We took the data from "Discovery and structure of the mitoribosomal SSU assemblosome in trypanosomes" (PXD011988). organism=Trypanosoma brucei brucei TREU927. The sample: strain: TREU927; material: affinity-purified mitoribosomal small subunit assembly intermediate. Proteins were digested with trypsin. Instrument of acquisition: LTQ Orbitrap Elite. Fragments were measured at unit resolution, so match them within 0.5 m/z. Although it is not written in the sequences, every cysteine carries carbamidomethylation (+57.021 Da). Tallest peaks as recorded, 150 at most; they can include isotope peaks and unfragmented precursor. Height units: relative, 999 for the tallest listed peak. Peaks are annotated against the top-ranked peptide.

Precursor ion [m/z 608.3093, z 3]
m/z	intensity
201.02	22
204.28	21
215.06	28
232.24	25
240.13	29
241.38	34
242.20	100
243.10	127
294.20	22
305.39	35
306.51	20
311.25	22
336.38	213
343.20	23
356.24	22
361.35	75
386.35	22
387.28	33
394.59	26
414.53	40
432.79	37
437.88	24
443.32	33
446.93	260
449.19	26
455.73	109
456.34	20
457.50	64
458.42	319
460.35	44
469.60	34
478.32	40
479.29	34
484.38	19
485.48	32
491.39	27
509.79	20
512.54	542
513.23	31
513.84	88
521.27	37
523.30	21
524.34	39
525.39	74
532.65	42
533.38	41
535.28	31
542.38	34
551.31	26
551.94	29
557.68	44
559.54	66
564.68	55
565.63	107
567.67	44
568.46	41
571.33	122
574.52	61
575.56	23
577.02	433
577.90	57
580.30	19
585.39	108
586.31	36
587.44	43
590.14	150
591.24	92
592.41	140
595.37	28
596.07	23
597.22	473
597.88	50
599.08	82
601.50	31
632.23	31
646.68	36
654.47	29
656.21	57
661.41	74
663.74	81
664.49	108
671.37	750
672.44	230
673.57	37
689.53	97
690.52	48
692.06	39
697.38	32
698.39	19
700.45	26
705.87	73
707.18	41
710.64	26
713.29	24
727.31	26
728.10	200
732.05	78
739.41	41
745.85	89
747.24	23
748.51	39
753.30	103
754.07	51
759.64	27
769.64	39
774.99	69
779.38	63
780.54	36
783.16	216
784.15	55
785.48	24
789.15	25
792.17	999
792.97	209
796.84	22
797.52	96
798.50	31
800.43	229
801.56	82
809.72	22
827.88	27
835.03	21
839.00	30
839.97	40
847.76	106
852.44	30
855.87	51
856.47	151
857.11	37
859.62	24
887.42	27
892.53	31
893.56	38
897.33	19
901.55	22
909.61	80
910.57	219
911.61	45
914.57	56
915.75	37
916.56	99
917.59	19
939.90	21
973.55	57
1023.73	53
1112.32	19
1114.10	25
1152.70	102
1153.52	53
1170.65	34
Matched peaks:
- y2, 232.24
- y4, 460.35
- y6, 671.37
- y6++, 336.38
- y7, 800.43
- y9++, 513.84
- b6, 797.52
- b7, 910.57
- b7++, 455.73
- b8++, 512.54
- b9, 1152.70
- b9++, 577.02
- b7-H2O++, 446.93
- y6 13C, 672.44
- b6 13C, 798.50
- y7 13C, 801.56
- b7 13C, 911.61
- b9 13C, 1153.52
Putative peptide: HYYVFSILEPNVEGR, almost certain, 99%
Formula: C85H123N21O24 | Calculated mass: 1821.9050 Da | Precursor error: +0.6 ppm | Explained intensity: 30% | Backbone bonds with an ion: 6 of 14 | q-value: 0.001 | Protein match: 30S Ribosomal protein S17, putative (Tb09.211.2580, Q38DP8) | Location: 158-172